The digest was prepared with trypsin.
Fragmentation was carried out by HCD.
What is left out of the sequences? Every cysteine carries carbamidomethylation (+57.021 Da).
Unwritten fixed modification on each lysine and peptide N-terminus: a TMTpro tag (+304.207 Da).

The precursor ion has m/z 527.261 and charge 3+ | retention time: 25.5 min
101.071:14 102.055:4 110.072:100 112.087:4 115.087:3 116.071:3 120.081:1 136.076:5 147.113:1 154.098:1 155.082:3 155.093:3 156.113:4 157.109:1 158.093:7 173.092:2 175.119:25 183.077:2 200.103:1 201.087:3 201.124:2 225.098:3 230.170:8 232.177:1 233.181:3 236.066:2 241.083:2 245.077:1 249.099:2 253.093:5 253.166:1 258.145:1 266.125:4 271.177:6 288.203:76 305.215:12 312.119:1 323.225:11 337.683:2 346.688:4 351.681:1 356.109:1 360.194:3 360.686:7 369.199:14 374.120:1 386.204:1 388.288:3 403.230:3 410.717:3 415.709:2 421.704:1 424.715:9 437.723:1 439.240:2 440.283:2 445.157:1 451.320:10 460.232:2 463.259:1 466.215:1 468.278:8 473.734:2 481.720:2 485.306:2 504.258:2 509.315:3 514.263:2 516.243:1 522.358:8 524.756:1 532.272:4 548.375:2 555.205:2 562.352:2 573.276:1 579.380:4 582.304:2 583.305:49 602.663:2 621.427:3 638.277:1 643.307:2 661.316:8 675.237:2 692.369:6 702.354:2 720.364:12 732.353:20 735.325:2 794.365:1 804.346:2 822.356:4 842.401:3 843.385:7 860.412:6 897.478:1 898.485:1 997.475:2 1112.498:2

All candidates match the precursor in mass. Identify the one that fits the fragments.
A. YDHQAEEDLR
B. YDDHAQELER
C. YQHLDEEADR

YDHQAEEDLR (A).

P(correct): 99%
Fragment annotation: {"110.072": "H immonium", "288.203": "y2", "583.305": "b2", "175.119": "y1", "732.353": "y6", "101.071": "Q immonium", "305.215": "cleaved tag", "720.364": "b3", "424.715": "b4++", "468.278": "b1", "661.316": "y5", "360.686": "b3++", "158.093": "y1-NH3", "843.385": "y7-NH3", "271.177": "y2-NH3", "860.412": "y7", "692.369": "a3", "253.093": "internal DH", "136.076": "Y immonium", "532.272": "y4", "102.055": "E immonium", "266.125": "internal HQ", "112.087": "R-NH3 immonium", "225.098": "internal DH-CO", "403.230": "y3", "201.087": "internal AE", "842.401": "y7-H2O", "460.232": "b5++", "440.283": "a1", "643.307": "y5-H2O", "997.475": "y8", "183.077": "internal AE-H2O", "173.092": "internal AE-CO", "702.354": "b3-H2O", "415.709": "b4-H2O++", "1112.498": "y9", "514.263": "y4-H2O", "245.077": "internal ED", "445.157": "internal AEED", "386.204": "y3-NH3", "374.120": "internal EED", "516.243": "b6-NH3++", "157.109": "y1-H2O", "524.756": "b6++", "421.704": "y7-H2O++", "200.103": "internal QA", "356.109": "internal EED-H2O", "351.681": "b3-H2O++", "638.277": "b8-NH3++"}